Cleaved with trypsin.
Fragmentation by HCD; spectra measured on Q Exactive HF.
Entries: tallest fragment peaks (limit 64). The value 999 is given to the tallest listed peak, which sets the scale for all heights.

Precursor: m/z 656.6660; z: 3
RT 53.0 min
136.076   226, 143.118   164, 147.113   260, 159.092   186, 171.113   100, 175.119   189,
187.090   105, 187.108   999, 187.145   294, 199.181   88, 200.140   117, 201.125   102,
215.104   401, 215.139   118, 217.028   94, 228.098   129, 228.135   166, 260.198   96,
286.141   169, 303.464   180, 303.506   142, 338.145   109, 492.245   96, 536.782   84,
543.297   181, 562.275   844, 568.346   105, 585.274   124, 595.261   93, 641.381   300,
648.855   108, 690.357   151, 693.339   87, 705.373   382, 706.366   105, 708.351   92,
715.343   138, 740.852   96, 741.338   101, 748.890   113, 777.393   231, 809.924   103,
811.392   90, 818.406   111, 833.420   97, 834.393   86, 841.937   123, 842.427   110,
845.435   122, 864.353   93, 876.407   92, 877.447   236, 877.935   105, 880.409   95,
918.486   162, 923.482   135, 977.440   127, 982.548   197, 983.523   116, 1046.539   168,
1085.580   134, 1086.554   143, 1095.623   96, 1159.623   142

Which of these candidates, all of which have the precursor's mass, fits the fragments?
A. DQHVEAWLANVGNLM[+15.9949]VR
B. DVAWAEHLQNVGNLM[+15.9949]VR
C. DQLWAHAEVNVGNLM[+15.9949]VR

Pick B, DVAWAEHLQNVGNLM[+15.9949]VR. Matched ions (b and y): 3 for A, 11 for B and 3 for C.

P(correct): 99%
Peak identities: {"y1": 175.119, "y6": 705.373, "y8": 918.486, "y9": 1046.539, "y10": 1159.623, "y11 2+": 648.855, "y13 2+": 748.890, "y14 2+": 841.937, "y15 2+": 877.447, "b2": 215.104, "b3": 286.141, "y9-CH4SO": 982.548, "y14-CH4SO 2+": 809.924, "y14-NH3 2+": 833.420, "a2": 187.108, "AEH internal": 338.145, "Imm-W": 159.092}